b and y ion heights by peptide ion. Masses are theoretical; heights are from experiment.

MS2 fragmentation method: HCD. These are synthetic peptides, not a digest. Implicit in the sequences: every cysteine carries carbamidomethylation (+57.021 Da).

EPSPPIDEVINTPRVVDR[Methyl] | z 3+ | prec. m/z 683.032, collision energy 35
[189.135,34] "y1" / [227.103,4] "b2" / [304.162,1] "y2" / [314.135,1] "b3" / [378.230,3] "y6^2" /
[403.230,1] "y3" / [428.754,2] "y7^2" / [485.775,4] "y8^2" / [502.298,2] "y4" / [542.317,11] "y9^2" /
[591.851,17] "y10^2" / [656.373,41] "y11^2" / [713.886,76] "y12^2" / [770.428,32] "y13^2" / [818.954,100] "y14^2" /
[867.481,19] "y15^2" / [910.997,17] "y16^2" / [1545.791,2] "b14"

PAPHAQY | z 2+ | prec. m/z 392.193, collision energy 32
[169.097,100] "b2" / [182.081,61] "y1" / [202.108,75] "b4^2" / [237.627,37] "b5^2" / [266.150,5] "b3" /
[301.656,33] "b6^2" / [310.140,15] "y2" / [381.177,10] "y3" / [403.209,93] "b4" / [474.246,77] "b5" /
[518.236,68] "y4" / [602.305,7] "b6" / [615.289,82] "y5" / [686.326,32] "y6"

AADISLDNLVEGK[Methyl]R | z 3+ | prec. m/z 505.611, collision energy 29
[143.081,22] "b2" / [175.119,3] "y1" / [258.108,27] "b3" / [371.193,2] "b4" / [374.251,5] "y3" /
[415.248,11] "y7^2" / [458.225,1] "b5" / [472.762,8] "y8^2" / [503.294,6] "y4" / [529.304,18] "y9^2" /
[572.820,100] "y10^2" / [602.362,9] "y5" / [629.362,35] "y11^2" / [686.875,78] "y12^2" / [715.446,2] "y6" /
[722.394,14] "y13^2" / [829.489,6] "y7" / [944.516,9] "y8" / [1057.600,3] "y9" / [1144.632,5] "y10"

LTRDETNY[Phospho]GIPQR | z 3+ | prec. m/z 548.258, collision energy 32
[175.119,9] "y1" / [200.619,24] "y3^2" / [303.178,5] "y2" / [371.240,2] "b3" / [400.230,100] "y3" /
[407.186,1] "y6^2" / [415.704,1] "b7^2" / [486.267,4] "b4" / [513.314,5] "y4" / [537.219,7] "b8^2" /
[565.729,4] "b9^2" / [570.336,30] "y5" / [615.310,6] "b5" / [714.817,3] "y11^2" / [716.357,8] "b6" /
[765.341,7] "y12^2" / [813.365,13] "y6" / [830.400,16] "b7" / [927.408,2] "y7" / [1073.430,2] "b8" /
[1130.451,20] "b9" / [1243.535,3] "b10"

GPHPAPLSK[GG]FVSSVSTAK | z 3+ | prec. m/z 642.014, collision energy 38
[147.113,25] "y1" / [155.081,8] "b2" / [218.150,22] "y2" / [279.145,6] "b6^2" / [292.140,69] "b3" /
[319.198,23] "y3" / [389.193,8] "b4" / [406.230,49] "y4" / [460.230,47] "b5" / [500.272,3] "b9^2" /
[505.298,11] "y5" / [557.283,5] "b6" / [584.322,5] "y10^2" / [592.330,24] "y6" / [670.367,37] "b7" /
[679.362,100] "y7" / [732.906,7] "y13^2" / [757.399,22] "b8" / [778.430,58] "y8" / [925.499,45] "y9" /
[999.537,12] "b9" / [1146.605,5] "b10" / [1254.669,6] "y11"

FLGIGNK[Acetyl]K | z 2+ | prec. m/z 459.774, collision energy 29
[147.113,19] "y1" / [261.160,20] "b2" / [317.218,17] "y2" / [318.181,14] "b3" / [488.287,27] "b5" /
[601.367,6] "y5" / [658.388,100] "y6" / [771.472,4] "y7"

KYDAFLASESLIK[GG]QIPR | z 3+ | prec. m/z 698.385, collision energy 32
[175.119,24] "y1" / [272.172,100] "y2" / [378.230,9] "y5^2" / [385.256,18] "y3" / [405.213,7] "b7^2" /
[434.772,19] "y6^2" / [478.230,11] "b4" / [513.314,56] "y4" / [625.298,20] "b5" / [738.382,24] "b6" /
[755.452,95] "y5" / [809.419,32] "b7" / [868.536,69] "y6" / [896.451,13] "b8" / [981.620,21] "y7" /
[1025.494,13] "b9" / [1068.652,35] "y8" / [1112.526,21] "b10" / [1225.610,20] "b11" / [1284.727,21] "y10" /
[1338.694,11] "b12"

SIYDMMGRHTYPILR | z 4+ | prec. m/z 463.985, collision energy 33
[175.119,27] "y1" / [201.123,21] "b2" / [249.674,22] "y4^2" / [288.203,11] "y2" / [401.287,13] "y3" /
[450.259,3] "y7^2" / [458.909,4] "y11^3" / [479.214,3] "b4" / [498.340,100] "y4" / [551.606,14] "y13^3" /
[556.820,30] "y9^2" / [596.766,2] "b10^2" / [622.340,47] "y10^2" / [661.403,15] "y5" / [687.860,88] "y11^2" /
[745.374,96] "y12^2" / [762.451,10] "y6" / [826.905,6] "y13^2" / [899.510,9] "y7"

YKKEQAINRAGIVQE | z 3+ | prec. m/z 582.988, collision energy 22
[148.060,70] "y1" / [276.119,52] "y2" / [292.166,5] "b2" / [374.703,3] "b6^2" / [375.187,14] "y3" /
[431.245,14] "b7^2" / [488.271,2] "y4" / [566.317,6] "b9^2" / [601.836,5] "b10^2" / [630.346,5] "b11^2" /
[686.888,44] "b12^2" / [728.399,5] "y13^2" / [736.423,100] "b13^2" / [800.452,58] "b14^2" / [886.474,3] "y8"

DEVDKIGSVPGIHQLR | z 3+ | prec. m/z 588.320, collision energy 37
[175.119,16] "y1" / [245.077,52] "b2" / [277.164,28] "y4^2" / [288.203,8] "y2" / [333.706,6] "y5^2" /
[344.145,7] "b3" / [362.217,10] "y6^2" / [410.743,96] "y7^2" / [416.262,24] "y3" / [459.172,6] "b4" /
[460.277,2] "y8^2" / [532.304,4] "y10^2" / [553.320,54] "y4" / [587.267,3] "b5" / [652.893,3] "y12^2" /
[666.405,8] "y5" / [700.351,9] "b6" / [710.407,1] "y13^2" / [723.426,36] "y6" / [757.373,4] "b7" /
[820.479,100] "y7" / [844.405,6] "b8" / [919.547,3] "y8" / [943.473,2] "b9" / [1006.579,2] "y9" /
[1063.601,12] "y10" / [1097.547,1] "b11" / [1176.685,3] "y11"